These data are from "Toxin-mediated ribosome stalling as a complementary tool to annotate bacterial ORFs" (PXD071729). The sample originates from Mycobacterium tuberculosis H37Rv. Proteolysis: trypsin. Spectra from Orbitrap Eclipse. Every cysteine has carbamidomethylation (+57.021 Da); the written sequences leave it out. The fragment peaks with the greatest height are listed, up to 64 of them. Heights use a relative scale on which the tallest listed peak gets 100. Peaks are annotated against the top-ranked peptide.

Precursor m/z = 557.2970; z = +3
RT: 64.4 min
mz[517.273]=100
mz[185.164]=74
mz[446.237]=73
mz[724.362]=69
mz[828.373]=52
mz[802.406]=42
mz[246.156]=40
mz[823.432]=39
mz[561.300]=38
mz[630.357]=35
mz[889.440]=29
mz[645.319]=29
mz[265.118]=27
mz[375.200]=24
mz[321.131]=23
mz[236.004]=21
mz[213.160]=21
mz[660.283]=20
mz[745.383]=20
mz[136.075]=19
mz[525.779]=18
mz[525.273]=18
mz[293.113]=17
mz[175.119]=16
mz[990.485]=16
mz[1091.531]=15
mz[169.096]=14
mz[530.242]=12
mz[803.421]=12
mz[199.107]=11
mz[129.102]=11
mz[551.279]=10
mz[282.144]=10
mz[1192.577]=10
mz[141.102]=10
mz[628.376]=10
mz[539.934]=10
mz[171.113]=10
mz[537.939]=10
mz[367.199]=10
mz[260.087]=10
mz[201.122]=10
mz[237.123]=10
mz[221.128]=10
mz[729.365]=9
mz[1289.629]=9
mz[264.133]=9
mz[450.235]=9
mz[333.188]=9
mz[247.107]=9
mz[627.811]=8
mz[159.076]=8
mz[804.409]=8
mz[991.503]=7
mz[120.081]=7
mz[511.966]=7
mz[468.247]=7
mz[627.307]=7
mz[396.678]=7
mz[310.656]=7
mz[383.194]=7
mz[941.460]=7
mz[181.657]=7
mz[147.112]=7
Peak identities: 175.119: y1 +R, 246.156: y2 +A, 375.200: y3 +E, 446.237: y4 +A, 517.273: y5 +A, 630.357: y6 +L, 745.383: y7 +D, 802.406: y8 +G, 889.440: y9 +S, 990.485: y10 +T, 1091.531: y11 +T, 1192.577: y12 +T, 1289.629: y13 +P, 645.319: y13^2, 729.365: y15^2 +PA, 213.160: b2 +LV, 185.164: a2, 141.102: int. PA-28, 169.096: int. PA, 171.113: int. PT-28, 199.107: int. PT, 260.087: int. SGD, 367.199: int. PAPT, 468.247: int. PAPTT
Rank 1: LVPAPTTTSGDLAAEAR [99%]
Mods: none | Formula: C71H120N20O26 | Cleavages seen: 14 of 16 | Protein match: Phenolphthiocerol/phthiocerol polyketide synthase subunit C (ppsC, P96202) | Location: 1427-1443 | Order taken from the database: L1-V2, P3-A4
Looks chimeric with: EYVYDLTGR/2 at m/z 558.27, with 293.113: b2, 333.188: y3, 561.300: y5, 724.362: y6, 823.432: y7